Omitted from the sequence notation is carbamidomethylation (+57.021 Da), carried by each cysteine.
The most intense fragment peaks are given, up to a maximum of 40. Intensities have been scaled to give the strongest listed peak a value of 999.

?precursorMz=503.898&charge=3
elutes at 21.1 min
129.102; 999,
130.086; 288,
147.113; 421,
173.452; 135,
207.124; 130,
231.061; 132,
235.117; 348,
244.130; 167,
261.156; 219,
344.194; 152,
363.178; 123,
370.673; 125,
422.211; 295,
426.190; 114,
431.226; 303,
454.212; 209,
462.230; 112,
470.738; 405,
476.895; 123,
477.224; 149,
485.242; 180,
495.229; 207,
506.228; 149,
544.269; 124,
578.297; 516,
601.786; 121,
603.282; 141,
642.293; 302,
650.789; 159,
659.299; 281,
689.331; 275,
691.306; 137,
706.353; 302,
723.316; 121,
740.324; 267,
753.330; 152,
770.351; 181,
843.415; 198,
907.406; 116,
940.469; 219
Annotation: y1-H2O at 129.102, y1-NH3 at 130.086, y1 at 147.113, b2 at 244.130, y4-CH4SO at 344.194, PHQ internal at 363.178, b6++ at 370.673, y8-CH4SO++ at 422.211, b7-NH3++ at 426.190, y5-CH4SO at 431.226, y8++ at 454.212, y5 at 495.229, b4 at 506.228, y6-CH4SO at 578.297, b5 at 603.282, y6 at 642.293, y12-CH4SO++ at 659.299, y12++ at 691.306, y7-CH4SO at 706.353, b6-NH3 at 723.316, b6 at 740.324, y7-NH3 at 753.330, y7 at 770.351, y8-CH4SO at 843.415, y8 at 907.406, y9-CH4SO at 940.469
Peptide call: KN(deam)DFPHQFSGGM(ox)K (99%)
Mods: deamidation on N2 and oxidation on M12 | Chemical formula: C66H96N18O21S | Theoretical neutral mass: 1508.6718 Da | Intensity explained: 71% | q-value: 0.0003 | Order not shown by the fragments: D3-F4, S9-M12

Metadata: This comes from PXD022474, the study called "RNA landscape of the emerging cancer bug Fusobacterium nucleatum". Sample origin: Fusobacterium nucleatum subsp. nucleatum ATCC 23726. Conditions of this sample: strain: ATCC 23726. The sample was digested using trypsin. Instrument: Orbitrap Fusion, HCD.